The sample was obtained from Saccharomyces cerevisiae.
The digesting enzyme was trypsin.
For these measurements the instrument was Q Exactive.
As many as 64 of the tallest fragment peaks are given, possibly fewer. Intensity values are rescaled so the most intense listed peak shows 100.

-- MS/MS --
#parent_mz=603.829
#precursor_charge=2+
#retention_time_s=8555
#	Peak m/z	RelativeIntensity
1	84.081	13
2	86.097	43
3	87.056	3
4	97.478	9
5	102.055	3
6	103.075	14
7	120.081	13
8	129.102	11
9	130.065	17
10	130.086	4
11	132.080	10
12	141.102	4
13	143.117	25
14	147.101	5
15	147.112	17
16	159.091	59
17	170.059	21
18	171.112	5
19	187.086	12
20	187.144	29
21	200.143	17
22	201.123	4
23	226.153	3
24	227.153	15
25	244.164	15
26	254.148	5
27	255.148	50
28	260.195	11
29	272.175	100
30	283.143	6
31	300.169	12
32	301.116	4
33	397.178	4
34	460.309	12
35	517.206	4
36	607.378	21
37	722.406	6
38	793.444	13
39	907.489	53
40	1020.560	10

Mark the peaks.
147.112  y1 +K
260.195  y2 +L
460.309  y4 +SL
607.378  y5 +F
722.406  y6 +D
793.444  y7 +A
907.489  y8 +N
1020.560  y9 +I
300.169  b2 +WI
129.102  y1-18
130.086  y1-17
272.175  a2
201.123  internal-SL
84.081  imm(K-17)
86.097  imm(L/I)
87.056  imm(N)
120.081  imm(F)
159.091  imm(W)

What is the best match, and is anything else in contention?
WINADFSLLK [0.99]

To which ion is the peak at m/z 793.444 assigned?
m/z 793.444 represents y7, namely the last 7 residues (ADFSLLK), charge 1+.

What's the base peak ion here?
At m/z 272.175 the ion is a2, which denotes the first 2 residues (WI), charge 1+, minus CO.

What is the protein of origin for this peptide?
Arginine--tRNA ligase, cytoplasmic (YDR341C, Q05506), residues 511 to 520.